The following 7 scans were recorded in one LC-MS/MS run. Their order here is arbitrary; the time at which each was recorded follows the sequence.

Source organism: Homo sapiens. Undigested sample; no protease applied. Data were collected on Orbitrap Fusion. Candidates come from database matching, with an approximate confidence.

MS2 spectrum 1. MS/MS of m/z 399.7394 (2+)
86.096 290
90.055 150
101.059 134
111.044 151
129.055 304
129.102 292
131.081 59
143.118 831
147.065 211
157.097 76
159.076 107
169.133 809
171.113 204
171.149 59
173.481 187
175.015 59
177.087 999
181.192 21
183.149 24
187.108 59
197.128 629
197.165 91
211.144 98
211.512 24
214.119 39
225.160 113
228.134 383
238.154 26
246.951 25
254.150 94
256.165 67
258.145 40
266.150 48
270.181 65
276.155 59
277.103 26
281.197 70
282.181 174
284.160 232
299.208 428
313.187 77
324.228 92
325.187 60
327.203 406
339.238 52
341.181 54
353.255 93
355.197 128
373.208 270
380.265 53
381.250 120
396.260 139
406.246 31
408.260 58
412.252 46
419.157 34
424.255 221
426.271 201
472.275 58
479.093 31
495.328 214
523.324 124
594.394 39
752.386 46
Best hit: GLGVVPVSA
Estimated confidence: 99%
Assigned peaks:
mz,ion
177.087,y2+
143.118,a2+
169.133,int(VP-CO)
197.128,int(VP)
299.208,a4+
327.203,b4+
228.134,b3+
129.102,int(GV-CO)
86.096,immonium L/I
373.208,y4+
284.160,int(PVS)
495.328,a6+
171.113,b2+
426.271,b5+
90.055,y1+
355.197,y4-H2O+
523.324,b6+
159.076,y2-H2O+
157.097,int(GV)
256.165,int(GVV)
270.181,int(LGV)
187.108,int(VS)
276.155,y3+
472.275,y5+
408.260,b5-H2O+
266.150,int(PVS-H2O)
258.145,y3-H2O+
Eluted at 63.4 min

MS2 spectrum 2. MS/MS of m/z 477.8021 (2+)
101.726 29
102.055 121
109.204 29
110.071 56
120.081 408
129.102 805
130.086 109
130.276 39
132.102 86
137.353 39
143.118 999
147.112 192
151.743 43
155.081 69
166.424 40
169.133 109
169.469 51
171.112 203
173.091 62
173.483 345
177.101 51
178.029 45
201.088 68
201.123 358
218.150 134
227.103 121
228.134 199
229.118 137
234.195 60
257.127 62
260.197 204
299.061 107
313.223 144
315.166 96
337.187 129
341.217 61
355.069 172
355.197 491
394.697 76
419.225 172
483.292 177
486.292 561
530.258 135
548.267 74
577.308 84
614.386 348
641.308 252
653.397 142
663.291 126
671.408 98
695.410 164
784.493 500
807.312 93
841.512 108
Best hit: GLGLKPEKL
Estimated confidence: 95%
Assigned peaks:
mz,ion
143.118,a2+
486.292,y4+
784.493,y7+
355.197,int(KPE)
614.386,y5+
260.197,y2+
171.112,b2+
228.134,b3+
483.292,int(KPEK)
695.410,b7+
313.223,a4+
337.187,int(KPE-H2O)
102.055,immonium E
132.102,y1+
341.217,b4+
Eluted at 37.9 min

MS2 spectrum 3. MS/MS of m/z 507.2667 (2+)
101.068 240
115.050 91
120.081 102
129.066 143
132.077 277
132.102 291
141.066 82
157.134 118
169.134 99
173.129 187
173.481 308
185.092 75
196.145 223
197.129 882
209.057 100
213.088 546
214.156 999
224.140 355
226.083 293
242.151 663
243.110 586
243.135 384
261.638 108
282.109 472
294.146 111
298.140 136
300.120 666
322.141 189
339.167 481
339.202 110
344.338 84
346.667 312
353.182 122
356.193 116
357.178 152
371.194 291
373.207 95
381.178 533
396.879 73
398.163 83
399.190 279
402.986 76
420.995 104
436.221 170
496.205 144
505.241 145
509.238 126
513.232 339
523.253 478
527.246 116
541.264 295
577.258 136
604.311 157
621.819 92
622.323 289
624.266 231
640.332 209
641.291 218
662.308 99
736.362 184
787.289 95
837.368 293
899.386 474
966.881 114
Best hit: QLPDSVNQL
Estimated confidence: 99%
Assigned peaks:
mz,ion
214.156,a2+
300.120,int(PDS)
242.151,b2+
523.253,b5-H2O+
282.109,int(PDS-H2O)
243.135,y2-NH3+
224.140,b2-H2O+
513.232,int(PDSVN)
541.264,b5+
132.102,y1+
622.323,b6-H2O+
399.190,int(PDSV)
101.068,immonium Q
641.291,int(PDSVNQ)
640.332,b6+
736.362,b7-H2O+
436.221,b4-H2O+
357.178,y3-NH3+
356.193,y3-H2O+
339.202,b3+
Eluted at 60.5 min

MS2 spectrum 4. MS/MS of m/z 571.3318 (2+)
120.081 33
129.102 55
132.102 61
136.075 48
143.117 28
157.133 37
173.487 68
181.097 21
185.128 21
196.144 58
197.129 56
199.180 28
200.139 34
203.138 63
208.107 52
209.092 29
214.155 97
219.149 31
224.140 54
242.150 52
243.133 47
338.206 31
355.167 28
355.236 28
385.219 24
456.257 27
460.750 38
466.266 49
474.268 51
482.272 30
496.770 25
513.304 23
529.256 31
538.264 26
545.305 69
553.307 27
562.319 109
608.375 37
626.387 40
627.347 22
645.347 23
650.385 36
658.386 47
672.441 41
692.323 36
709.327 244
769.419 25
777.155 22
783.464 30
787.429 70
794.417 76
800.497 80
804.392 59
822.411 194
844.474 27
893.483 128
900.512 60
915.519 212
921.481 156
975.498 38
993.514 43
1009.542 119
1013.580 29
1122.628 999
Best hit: QLLEIAKANAA
Estimated confidence: 99%
Assigned peaks:
mz,ion
562.319,precursor-H2O++
214.155,a2+
787.429,y8+
545.305,y6+
900.512,y9+
224.140,b2-H2O+
242.150,b2+
474.268,y5+
466.266,b4-H2O+
658.386,y7+
650.385,b6-H2O+
338.206,b3-NH3+
355.236,b3+
769.419,y8-H2O+
385.219,y8-H2O++
Eluted at 48.1 min

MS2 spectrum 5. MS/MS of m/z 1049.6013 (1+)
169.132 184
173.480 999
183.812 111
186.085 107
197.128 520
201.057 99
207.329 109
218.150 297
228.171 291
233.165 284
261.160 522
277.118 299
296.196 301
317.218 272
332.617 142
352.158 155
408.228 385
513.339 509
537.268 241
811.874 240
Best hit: FLFEPVVKA
Estimated confidence: 99%
Assigned peaks:
mz,ion
261.160,b2+
197.128,int(PV)
513.339,y5+
408.228,b3+
296.196,int(PVV)
277.118,int(FE)
218.150,y2+
228.171,int(VK)
233.165,a2+
317.218,y3+
537.268,b4+
169.132,int(PV-CO)
Eluted at 71.6 min

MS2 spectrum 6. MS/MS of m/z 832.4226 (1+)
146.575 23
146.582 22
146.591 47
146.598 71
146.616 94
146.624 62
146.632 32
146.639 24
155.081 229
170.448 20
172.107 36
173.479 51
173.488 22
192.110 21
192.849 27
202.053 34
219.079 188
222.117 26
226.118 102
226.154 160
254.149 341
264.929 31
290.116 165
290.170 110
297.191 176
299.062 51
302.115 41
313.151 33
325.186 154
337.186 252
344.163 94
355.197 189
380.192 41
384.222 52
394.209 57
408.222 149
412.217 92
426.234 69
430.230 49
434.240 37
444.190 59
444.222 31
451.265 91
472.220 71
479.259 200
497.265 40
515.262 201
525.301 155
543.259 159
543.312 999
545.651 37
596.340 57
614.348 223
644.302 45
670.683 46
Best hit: AM[Oxidation]APGVTGL
Estimated confidence: 99%
Assigned peaks:
mz,ion
543.312,y6+
254.149,int(PGV)
155.081,b2-CH4SO+
614.348,y7+
515.262,a6+
479.259,b6-CH4SO+
355.197,int(PGVT)
219.079,b2+
290.116,b3+
543.259,b6+
525.301,y6-H2O+
325.186,int(APGV)
290.170,y3+
226.118,b3-CH4SO+
412.217,int(PGVTG)
444.190,b5+
596.340,y7-H2O+
644.302,b7+
380.192,b5-CH4SO+
Eluted at 50.0 min

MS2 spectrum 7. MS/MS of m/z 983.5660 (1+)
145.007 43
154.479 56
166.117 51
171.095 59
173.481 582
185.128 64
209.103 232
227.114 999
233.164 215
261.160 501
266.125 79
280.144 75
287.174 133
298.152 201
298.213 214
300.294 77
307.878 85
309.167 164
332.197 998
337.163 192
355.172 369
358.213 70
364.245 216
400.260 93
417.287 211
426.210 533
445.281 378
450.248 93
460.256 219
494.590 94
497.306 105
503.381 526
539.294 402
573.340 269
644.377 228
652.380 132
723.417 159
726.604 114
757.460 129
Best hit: FLALLAGAHA
Estimated confidence: 99%
Assigned peaks:
mz,ion
227.114,y2+
332.197,b3+
426.210,y5+
261.160,b2+
539.294,y6+
445.281,b4+
355.172,y4+
209.103,y2-H2O+
233.164,a2+
298.213,int(LAL)
417.287,a4+
298.152,y3+
337.163,y4-H2O+
723.417,y8+
652.380,y7+
757.460,b8+
266.125,int(GAH)
280.144,y3-H2O+
185.128,int(LA)
Eluted at 70.7 min